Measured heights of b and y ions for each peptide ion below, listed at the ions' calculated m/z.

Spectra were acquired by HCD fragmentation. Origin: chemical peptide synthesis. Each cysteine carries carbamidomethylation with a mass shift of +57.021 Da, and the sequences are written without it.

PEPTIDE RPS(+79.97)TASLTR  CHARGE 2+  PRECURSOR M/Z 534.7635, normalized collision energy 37
175.119;61 y1
254.161;100 b2
276.167;5 y2
389.251;3 y3
476.283;12 y4
547.320;14 y5
648.367;38 y6
680.276;3 b6

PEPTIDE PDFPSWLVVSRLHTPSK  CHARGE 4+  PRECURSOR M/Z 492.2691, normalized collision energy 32
147.113;8 y1
213.087;20 b2
234.145;10 y2
331.198;49 y3
360.155;25 b3
375.224;7 y10+++
432.245;12 y4
457.208;7 b4
463.264;20 y8++
512.799;75 y9++
536.307;4 y14+++
544.240;22 b5
562.333;100 y10++
569.304;1 y5
618.875;37 y11++
711.914;4 y12++
730.320;25 b6
755.430;2 y13++
803.957;1 y14++
843.404;7 b7
925.521;8 y8
1024.590;4 y9

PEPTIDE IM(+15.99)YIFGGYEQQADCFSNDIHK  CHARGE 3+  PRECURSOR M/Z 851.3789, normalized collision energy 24
147.113;11 y1
261.127;100 b2
284.172;17 y2
397.256;9 y3
424.190;70 b3
510.732;8 y8++
512.283;6 y4
537.274;32 b4
568.245;4 y9++
603.764;4 y10++
626.326;6 y5
667.793;6 y11++
684.343;13 b5
713.358;19 y6
731.823;4 y12++
741.364;4 b6
796.344;4 y13++
798.385;6 b7
860.426;11 y7
877.876;6 y14++
906.386;9 y15++
934.897;36 y16++
961.449;8 b8
1008.431;74 y17++
1020.457;13 y8
1064.973;25 y18++
1090.491;6 b9
1135.484;23 y9
1146.505;66 y19++
1206.521;19 y10
1218.550;4 b10
1220.023;2 y20++
1334.579;8 y11
1462.638;4 y12

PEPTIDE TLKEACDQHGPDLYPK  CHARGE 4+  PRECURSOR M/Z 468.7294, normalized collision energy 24
147.113;5 y1
215.139;10 b2
244.166;24 y2
272.160;1 b5++
366.700;4 y6++
395.211;4 y7++
407.229;7 y3
443.868;1 y11+++
451.535;2 b12+++
472.277;2 b4
489.230;1 b13+++
527.769;7 y9++
542.248;4 b9++
543.314;1 b5
553.259;100 y14+++
570.759;4 b10++
585.283;27 y10++
590.954;57 y15+++
635.340;4 y5
665.298;7 y11++
676.799;14 b12++
700.817;3 y12++
732.393;4 y6
733.341;8 b13++
765.338;18 y13++
789.414;9 y7

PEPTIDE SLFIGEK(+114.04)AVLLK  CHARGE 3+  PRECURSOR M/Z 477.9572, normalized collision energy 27
147.113;17 y1
201.123;48 b2
260.197;16 y2
348.192;19 b3
373.281;16 y3
393.266;9 y6++
457.787;10 y7++
461.276;3 b4
472.349;10 y4
486.298;61 y8++
518.297;14 b5
542.840;49 y9++
616.374;100 y10++
672.916;3 y11++
785.524;9 y6
914.567;8 y7
971.588;88 y8
1084.672;3 y9

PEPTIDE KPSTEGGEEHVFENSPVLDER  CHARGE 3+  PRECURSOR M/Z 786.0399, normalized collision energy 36
157.097;5 b3++
175.119;23 y1
226.155;16 b2
304.162;100 y2
364.701;2 y6++
419.188;7 y3
526.736;40 b10++
532.273;7 y4
543.277;3 b5
576.270;9 b11++
631.341;4 y5
649.804;3 b12++
657.320;2 b7
714.326;4 b13++
721.357;1 y12++
728.394;32 y6
771.347;3 b14++
786.363;10 b8
815.426;15 y7
915.405;42 b9
929.469;24 y8
1022.466;2 y18++
1052.464;8 b10
1058.511;23 y9
1065.982;4 y19++
1114.509;4 y20++
1151.533;3 b11
1205.580;65 y10
1304.648;17 y11
1441.707;4 y12

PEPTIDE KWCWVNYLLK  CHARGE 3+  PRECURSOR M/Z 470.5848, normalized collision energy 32
147.113;62 y1
260.197;69 y2
315.182;8 b2
331.149;24 b4++
373.281;40 y3
475.212;29 b3
536.344;32 y4
650.387;100 y5
661.292;58 b4
749.456;15 y6
760.360;7 b5
874.403;4 b6